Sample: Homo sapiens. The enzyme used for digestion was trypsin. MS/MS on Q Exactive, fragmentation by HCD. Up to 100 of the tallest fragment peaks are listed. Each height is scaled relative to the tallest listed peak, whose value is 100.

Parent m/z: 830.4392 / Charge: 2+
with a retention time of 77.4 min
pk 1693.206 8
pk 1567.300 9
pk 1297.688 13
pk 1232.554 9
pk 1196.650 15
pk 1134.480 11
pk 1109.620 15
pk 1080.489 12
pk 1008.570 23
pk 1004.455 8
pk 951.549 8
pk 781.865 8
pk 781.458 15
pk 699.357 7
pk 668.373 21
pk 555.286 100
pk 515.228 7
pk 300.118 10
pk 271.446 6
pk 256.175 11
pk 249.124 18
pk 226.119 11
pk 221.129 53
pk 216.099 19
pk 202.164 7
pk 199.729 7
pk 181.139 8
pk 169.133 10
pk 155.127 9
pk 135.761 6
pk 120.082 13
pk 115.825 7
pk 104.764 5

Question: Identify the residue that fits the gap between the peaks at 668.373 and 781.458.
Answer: The match is leucine or isoleucine (L/I): gap 113.085, residue mass 113.084.

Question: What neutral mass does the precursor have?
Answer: With 1.00728 as the proton mass, (m/z − 1.00728) × 2 = 1658.864 Da.

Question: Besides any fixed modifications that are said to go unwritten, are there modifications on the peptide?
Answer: Yep: a heavy SILAC label on K16.

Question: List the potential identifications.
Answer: TFNTSTGGLLLPSDTK(+8.01) (99%)

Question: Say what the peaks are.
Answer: 120.08 -> Imm-F, 155.13 -> y1, 216.10 -> internal NT, 221.13 -> a2, 249.12 -> b2, 256.18 -> y2, 300.12 -> internal PSD, 555.29 -> y5, 668.37 -> y6, 781.46 -> y7, 951.55 -> y9, 1008.57 -> y10, 1109.62 -> y11, 1196.65 -> y12, 1297.69 -> y13

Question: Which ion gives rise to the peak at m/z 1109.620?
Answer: m/z 1109.620 is labelled y11, which refers to the last 11 residues (TGGLLLPSDTK), charge 1+.

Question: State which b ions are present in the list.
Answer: b2.

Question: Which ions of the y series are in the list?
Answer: y1, y2, y5, y6, y7, y9, y10, y11, y12 and y13.

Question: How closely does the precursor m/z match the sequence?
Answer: m/z calculated: 830.4376. Resulting error: +1.9 ppm.